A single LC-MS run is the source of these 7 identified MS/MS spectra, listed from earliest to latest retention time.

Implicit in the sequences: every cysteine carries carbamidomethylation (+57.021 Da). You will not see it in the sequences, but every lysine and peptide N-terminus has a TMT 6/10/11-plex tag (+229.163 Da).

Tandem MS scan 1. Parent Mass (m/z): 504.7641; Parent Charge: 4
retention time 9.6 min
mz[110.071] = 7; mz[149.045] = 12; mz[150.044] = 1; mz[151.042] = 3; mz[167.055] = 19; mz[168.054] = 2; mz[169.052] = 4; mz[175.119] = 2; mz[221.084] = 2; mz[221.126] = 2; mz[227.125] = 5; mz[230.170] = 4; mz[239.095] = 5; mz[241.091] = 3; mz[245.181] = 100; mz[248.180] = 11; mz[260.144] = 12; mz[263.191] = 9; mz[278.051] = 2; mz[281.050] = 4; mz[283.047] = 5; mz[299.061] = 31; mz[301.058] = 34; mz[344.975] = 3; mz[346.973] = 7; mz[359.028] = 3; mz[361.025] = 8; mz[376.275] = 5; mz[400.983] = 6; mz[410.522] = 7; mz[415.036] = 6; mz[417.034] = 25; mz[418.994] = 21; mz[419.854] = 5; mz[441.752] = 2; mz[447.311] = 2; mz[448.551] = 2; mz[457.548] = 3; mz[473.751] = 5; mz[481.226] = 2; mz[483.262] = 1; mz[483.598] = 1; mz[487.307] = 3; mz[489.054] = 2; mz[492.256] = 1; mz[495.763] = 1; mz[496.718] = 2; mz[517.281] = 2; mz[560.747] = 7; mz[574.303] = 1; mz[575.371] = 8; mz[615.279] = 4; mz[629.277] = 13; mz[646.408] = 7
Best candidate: DRDSCEQHLAAGAK
How sure: fairly confident
Modifications: only the fixed ones | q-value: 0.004 | Taxon: Oceanidesulfovibrio marinus
Labelled peaks: 110.071 immonium H; 230.170 cleaved tag; 376.275 y_1; 419.854 b_8^3+; 447.311 y_2; 457.548 b_9^3+; 481.226 b_10^3+; 487.307 y_3-NH3; 496.718 b_6^2+; 560.747 b_7^2+; 575.371 y_4; 629.277 b_8^2+; 646.408 y_5

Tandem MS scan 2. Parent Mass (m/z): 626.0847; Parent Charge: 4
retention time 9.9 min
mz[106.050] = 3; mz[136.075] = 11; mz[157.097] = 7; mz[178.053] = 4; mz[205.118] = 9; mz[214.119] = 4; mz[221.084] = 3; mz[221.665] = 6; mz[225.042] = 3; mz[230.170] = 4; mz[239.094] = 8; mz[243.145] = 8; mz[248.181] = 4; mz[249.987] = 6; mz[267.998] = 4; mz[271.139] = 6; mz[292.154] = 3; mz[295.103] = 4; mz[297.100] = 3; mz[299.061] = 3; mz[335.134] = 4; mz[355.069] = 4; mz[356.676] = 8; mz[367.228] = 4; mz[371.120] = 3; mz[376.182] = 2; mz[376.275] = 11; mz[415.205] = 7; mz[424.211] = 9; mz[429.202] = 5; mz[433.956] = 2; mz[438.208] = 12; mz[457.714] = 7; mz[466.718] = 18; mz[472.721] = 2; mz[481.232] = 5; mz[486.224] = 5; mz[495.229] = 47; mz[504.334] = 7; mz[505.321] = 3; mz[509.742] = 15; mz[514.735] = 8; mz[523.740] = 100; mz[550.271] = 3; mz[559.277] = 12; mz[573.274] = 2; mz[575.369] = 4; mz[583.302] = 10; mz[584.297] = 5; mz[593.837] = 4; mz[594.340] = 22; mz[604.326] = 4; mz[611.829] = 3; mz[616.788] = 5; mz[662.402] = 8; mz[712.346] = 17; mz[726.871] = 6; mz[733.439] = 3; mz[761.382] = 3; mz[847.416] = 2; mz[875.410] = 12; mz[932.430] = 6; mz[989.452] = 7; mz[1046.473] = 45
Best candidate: RLDQGHSAQTESQTASAQK
How sure: fairly confident
Modifications: only the fixed ones | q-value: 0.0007 | Taxon: Oceanidesulfovibrio marinus
Labelled peaks: 230.170 cleaved tag; 376.275 y_1; 504.334 y_2; 575.369 y_3; 611.829 b_9^2+; 662.402 y_4; 726.871 b_11^2+; 733.439 y_5; 761.382 b_12-H2O^2+

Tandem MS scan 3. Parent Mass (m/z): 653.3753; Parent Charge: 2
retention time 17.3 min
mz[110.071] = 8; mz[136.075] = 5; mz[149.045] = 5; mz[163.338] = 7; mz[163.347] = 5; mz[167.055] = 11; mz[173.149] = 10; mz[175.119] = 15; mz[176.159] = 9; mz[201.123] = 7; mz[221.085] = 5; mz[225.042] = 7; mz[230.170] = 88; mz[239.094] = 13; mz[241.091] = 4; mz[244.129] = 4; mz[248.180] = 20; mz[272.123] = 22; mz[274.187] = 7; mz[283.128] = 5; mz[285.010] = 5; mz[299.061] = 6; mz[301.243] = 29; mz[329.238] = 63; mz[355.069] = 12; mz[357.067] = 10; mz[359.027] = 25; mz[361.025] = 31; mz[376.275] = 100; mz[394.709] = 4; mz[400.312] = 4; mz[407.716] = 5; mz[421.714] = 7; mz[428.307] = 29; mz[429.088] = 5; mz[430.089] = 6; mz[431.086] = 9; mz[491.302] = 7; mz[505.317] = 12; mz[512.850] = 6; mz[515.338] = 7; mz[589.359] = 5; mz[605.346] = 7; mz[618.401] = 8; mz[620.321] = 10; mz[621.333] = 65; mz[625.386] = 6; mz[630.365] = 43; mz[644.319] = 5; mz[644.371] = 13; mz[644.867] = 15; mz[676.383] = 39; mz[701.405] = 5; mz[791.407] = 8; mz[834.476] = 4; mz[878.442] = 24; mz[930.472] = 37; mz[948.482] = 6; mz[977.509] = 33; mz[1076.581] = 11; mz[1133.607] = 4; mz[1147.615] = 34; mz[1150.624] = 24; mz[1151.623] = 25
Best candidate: VVSDANDK
How sure: confident
Modifications: only the fixed ones | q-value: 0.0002 | Taxon: Oceanidesulfovibrio marinus
Labelled peaks: 230.170 cleaved tag; 301.243 a_1; 329.238 b_1; 376.275 y_1; 400.312 a_2; 428.307 b_2; 491.302 y_2; 515.338 b_3; 605.346 y_3; 630.365 b_4; 644.371 precursor-H2O^2+; 644.867 precursor-NH3^2+; 676.383 y_4; 701.405 b_5; 791.407 y_5; 878.442 y_6; 930.472 b_7; 977.509 y_7

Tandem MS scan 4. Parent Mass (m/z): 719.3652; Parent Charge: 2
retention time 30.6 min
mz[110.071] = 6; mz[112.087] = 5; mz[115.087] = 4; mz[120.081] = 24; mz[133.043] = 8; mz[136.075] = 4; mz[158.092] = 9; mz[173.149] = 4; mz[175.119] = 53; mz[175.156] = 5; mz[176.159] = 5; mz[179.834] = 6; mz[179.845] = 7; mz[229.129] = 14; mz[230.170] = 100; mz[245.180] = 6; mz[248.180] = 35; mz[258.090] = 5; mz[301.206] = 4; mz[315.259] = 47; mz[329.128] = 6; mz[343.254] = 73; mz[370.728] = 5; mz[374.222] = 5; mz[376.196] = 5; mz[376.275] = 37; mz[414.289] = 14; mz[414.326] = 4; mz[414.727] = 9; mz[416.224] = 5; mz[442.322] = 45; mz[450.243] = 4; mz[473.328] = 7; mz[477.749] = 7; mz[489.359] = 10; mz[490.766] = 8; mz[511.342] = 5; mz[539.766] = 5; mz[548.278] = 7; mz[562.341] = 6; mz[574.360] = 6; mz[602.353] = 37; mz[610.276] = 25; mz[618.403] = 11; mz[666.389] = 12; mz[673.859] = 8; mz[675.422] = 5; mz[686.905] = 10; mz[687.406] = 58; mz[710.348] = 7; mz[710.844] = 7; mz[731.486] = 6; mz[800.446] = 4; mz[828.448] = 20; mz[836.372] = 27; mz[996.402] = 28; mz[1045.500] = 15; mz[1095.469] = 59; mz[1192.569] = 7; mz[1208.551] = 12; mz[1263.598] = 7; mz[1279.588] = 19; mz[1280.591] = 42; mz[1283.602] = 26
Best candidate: IVCPECGFAR
How sure: confident
Modifications: only the fixed ones | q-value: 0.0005 | Taxon: Oceanidesulfovibrio marinus
Labelled peaks: 112.087 immonium R-NH3; 120.081 immonium F; 133.043 immonium C(cam); 158.092 y_1-NH3; 175.119 y_1; 229.129 y_2-NH3; 230.170 cleaved tag; 258.090 int. CP; 315.259 a_1; 343.254 b_1; 376.196 y_3-NH3; 414.326 a_2; 442.322 b_2; 450.243 y_4; 574.360 a_3; 602.353 b_3; 610.276 y_5; 710.844 precursor-NH3^2+; 828.448 b_5; 836.372 y_7; 996.402 y_8; 1045.500 b_7; 1095.469 y_9; 1192.569 b_8; 1263.598 b_9

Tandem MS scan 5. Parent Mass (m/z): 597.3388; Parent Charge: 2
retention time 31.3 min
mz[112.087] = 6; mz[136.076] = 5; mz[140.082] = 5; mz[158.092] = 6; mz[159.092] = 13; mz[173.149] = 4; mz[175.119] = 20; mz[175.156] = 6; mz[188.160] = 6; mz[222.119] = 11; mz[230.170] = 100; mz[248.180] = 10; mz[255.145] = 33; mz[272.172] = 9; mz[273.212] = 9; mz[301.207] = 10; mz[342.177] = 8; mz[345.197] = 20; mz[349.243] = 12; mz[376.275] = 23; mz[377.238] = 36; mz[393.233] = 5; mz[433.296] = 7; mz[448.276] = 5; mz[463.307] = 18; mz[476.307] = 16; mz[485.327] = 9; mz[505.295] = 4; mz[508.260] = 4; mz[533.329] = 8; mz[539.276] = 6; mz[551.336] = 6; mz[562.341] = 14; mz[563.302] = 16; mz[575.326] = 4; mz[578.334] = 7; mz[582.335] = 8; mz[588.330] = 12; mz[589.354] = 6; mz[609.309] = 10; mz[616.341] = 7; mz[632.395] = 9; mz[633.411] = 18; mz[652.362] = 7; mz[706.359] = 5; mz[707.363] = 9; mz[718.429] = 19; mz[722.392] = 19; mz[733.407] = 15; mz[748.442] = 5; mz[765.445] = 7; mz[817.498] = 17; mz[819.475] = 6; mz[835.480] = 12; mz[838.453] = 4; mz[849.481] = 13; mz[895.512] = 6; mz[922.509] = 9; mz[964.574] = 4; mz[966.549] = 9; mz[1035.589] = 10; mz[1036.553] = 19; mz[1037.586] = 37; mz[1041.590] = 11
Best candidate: DYTLLSPR
How sure: confident
Modifications: only the fixed ones | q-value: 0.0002
Labelled peaks: 112.087 immonium R-NH3; 136.076 immonium Y; 158.092 y_1-NH3; 175.119 y_1; 230.170 cleaved tag; 255.145 y_2-NH3; 272.172 y_2; 342.177 y_3-NH3; 345.197 b_1; 508.260 b_2; 588.330 precursor-H2O^2+; 609.309 b_3; 722.392 b_4; 835.480 b_5; 849.481 y_7; 922.509 b_6
Probable co-eluting peptide: FVGVGEK (2+), giving 376.275 y_1; 476.307 b_2; 533.329 b_3; 562.341 y_3; 632.395 b_4; 718.429 y_5; 817.498 y_6

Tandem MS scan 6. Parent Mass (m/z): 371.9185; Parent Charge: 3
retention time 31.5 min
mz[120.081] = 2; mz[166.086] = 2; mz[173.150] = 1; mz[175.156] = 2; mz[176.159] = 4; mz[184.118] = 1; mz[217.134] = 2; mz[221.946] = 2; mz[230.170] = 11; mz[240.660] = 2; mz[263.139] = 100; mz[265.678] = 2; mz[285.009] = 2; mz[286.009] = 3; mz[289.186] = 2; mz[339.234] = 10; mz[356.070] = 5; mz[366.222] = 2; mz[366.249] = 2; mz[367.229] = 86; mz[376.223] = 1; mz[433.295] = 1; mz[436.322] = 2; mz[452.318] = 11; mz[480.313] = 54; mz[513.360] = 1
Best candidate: LGLAPGK
How sure: fairly confident
Modifications: only the fixed ones | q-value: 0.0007 | Taxon: Oceanidesulfovibrio marinus
Labelled peaks: 230.170 cleaved tag; 265.678 y_3^2+; 366.249 precursor-NH3^3+; 433.295 y_2; 513.360 b_3

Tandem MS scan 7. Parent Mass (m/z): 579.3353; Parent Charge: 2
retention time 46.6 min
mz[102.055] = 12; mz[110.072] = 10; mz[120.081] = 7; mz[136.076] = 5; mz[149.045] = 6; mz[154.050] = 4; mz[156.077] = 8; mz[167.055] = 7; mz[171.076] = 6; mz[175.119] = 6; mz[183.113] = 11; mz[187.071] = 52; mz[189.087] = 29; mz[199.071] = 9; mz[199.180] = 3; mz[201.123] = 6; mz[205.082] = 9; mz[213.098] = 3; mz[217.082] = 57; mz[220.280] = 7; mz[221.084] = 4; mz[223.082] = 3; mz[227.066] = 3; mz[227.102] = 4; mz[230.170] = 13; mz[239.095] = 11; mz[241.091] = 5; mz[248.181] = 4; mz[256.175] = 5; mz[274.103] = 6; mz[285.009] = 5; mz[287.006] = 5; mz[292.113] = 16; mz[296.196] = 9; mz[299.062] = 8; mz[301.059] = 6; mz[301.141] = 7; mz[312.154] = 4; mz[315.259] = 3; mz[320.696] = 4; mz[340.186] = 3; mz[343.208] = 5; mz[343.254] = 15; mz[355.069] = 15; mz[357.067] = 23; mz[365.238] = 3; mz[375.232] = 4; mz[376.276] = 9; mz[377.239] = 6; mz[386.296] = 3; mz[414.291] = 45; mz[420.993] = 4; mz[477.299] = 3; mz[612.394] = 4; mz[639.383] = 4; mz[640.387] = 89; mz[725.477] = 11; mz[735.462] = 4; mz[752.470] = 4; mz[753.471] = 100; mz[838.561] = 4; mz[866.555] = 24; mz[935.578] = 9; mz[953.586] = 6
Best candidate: LAPELLSEG
How sure: confident
Modifications: only the fixed ones | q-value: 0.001 | Taxon: Oceanidesulfovibrio marinus
Labelled peaks: 102.055 immonium E; 183.113 int. LS-H2O; 187.071 y_2-H2O; 189.087 int. SE-CO; 199.071 int. SE-H2O; 201.123 int. LS; 205.082 y_2; 217.082 int. SE; 227.102 int. PE; 230.170 cleaved tag; 274.103 y_3-H2O; 292.113 y_3; 315.259 a_1; 340.186 int. PEL; 343.254 b_1; 386.296 a_2; 414.291 b_2; 612.394 a_4; 640.387 b_4; 725.477 a_5; 735.462 b_5-H2O; 753.471 b_5; 838.561 a_6; 866.555 b_6; 935.578 b_7-H2O; 953.586 b_7

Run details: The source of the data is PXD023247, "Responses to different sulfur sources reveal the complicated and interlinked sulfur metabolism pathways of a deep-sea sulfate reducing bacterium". The sample comes from Oceanidesulfovibrio marinus. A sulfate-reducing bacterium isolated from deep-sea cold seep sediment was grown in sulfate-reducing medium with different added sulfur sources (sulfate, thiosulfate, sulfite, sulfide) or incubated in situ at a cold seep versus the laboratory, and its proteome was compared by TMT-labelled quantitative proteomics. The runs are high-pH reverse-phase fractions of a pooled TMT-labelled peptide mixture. Sample details: run type: fraction series; strain: CS1; material: cells. Proteolytic enzyme: trypsin. Instrument: Q Exactive Plus; fragmentation: HCD.